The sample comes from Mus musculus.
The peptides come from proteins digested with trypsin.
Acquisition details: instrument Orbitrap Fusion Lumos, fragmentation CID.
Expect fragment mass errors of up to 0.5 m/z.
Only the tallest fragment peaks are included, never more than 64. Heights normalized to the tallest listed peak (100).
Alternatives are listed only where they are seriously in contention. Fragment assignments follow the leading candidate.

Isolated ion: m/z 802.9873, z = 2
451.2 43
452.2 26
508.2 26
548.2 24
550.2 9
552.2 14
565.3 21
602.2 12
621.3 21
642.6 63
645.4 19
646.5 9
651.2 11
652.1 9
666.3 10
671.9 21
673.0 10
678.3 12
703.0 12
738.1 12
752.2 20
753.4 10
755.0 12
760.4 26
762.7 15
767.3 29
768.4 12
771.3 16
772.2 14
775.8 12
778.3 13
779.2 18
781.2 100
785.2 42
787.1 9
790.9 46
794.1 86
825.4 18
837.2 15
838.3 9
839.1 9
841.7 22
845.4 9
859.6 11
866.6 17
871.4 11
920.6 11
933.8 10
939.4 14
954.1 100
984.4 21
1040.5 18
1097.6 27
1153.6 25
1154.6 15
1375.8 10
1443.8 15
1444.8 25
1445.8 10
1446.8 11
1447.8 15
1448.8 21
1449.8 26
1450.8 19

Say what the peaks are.
451.2: y1; 452.2: b1; 508.2: y2; 565.3: b2; 621.3: y3; 666.3: b3; 768.4: y4; 794.1: prec-H2O++; 825.4: y5; 939.4: y6; 984.4: b6; 1040.5: y7; 1097.6: b7; 1153.6: y8

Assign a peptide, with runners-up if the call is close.
(tmtpro)-FLTNGFLGK(tmtpro)
Est. probability: 99%

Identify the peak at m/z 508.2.
Peak m/z 508.2 -> y2: the last 2 residues (GK), charge 1+.

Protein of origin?
Sodium-coupled neutral amino acid transporter 4 (Slc38a4, Q8R1S9), residues 52 to 60.

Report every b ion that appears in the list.
b1, b2, b3, b6 and b7.

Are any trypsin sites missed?
None were missed.